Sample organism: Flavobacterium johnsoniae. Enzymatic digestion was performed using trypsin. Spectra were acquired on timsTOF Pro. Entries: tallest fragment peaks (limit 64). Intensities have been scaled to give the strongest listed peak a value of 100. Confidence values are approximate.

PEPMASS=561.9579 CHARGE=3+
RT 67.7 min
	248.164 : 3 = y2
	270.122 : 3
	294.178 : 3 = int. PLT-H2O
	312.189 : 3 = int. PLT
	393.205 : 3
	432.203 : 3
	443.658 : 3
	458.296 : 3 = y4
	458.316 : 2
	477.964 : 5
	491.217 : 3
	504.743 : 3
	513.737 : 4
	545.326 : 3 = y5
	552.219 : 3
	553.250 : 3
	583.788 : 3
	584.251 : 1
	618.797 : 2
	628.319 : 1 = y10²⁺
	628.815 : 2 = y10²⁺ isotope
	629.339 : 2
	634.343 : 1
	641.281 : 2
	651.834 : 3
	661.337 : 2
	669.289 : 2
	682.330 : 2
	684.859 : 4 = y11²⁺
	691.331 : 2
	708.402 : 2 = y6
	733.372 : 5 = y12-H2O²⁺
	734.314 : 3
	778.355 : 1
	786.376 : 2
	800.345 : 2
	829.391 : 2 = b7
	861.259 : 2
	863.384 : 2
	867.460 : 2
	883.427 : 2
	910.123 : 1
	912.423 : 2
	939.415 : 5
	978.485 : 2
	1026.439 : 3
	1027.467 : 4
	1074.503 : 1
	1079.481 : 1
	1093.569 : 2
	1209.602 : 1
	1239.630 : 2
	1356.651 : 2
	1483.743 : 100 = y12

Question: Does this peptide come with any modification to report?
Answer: Nope.

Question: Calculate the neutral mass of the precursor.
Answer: With 1.00728 as the proton mass, (m/z − 1.00728) × 3 = 1682.852 Da.

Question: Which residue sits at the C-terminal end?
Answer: Lysine, written K.

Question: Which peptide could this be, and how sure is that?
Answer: SIDIERDFYSPLTK (0.99)

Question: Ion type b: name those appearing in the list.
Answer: b7.

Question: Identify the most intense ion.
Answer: m/z 1483.743: y12, the last 12 residues (DIERDFYSPLTK), charge 1+.

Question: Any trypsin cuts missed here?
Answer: 1 altogether: after R6.